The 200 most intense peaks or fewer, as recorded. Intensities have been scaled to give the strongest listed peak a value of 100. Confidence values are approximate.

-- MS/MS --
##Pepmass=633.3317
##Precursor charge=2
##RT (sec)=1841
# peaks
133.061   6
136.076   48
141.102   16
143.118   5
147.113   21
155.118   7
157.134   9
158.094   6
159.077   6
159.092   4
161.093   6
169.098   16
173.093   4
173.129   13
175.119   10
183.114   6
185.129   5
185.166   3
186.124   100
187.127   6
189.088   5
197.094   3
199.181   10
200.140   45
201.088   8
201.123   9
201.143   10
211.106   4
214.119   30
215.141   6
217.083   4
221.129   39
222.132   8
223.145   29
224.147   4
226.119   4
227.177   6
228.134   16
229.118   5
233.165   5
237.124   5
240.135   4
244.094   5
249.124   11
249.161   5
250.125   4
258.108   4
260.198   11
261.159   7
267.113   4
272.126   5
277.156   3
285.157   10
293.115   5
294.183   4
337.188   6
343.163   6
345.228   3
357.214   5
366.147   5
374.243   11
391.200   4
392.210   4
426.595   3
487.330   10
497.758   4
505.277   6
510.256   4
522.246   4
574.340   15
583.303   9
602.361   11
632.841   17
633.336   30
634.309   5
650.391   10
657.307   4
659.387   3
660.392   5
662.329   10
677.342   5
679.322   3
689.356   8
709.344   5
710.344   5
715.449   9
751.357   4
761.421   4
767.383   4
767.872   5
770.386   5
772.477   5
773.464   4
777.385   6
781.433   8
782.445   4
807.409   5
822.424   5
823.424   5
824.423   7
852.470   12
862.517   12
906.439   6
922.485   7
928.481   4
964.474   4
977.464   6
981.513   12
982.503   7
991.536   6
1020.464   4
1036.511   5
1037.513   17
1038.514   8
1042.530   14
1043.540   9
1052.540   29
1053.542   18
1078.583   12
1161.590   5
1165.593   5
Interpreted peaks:
136.076: imm(Y)
147.113: y(1)
186.124: a(2)
187.127: a(2) 13C
197.094: b(2)-NH3
214.119: b(2)
260.198: y(2)
272.126: int AEA
285.157: b(3)
357.214: y(3)-NH3
374.243: y(3)
391.200: int YLN
487.330: y(4)
633.336: precursor^2
650.391: y(5)
781.433: y(6)
852.470: y(7)
981.513: y(8)
Best candidate: NVAEAMYLNIK - 0.99
PTMs: none | Calculated mass: 1264.6486 Da | Error: +0.2 ppm | Intensity explained: 30% | Cleavages seen: 9 of 10 | Stretches of unproven order: N1-V2

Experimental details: Biotin labelling (50 µM); streptavidin bead enrichment; SP3 tryptic digestion; nanoLC on HSS-T3 C18 with a 40-min gradient; Orbitrap Exploris 480 positive-mode DDA Top10; label-free quantification in MaxQuant; three technical replicates. The sample: organism: Plasmodium falciparum; strain: NF54; extract: streptavidin pull-down of biotinylated proteins; method: nanoLC-MS/MS Orbitrap Exploris 480 DDA positive mode. For digestion, trypsin was used. Note that fragmentation was by HCD.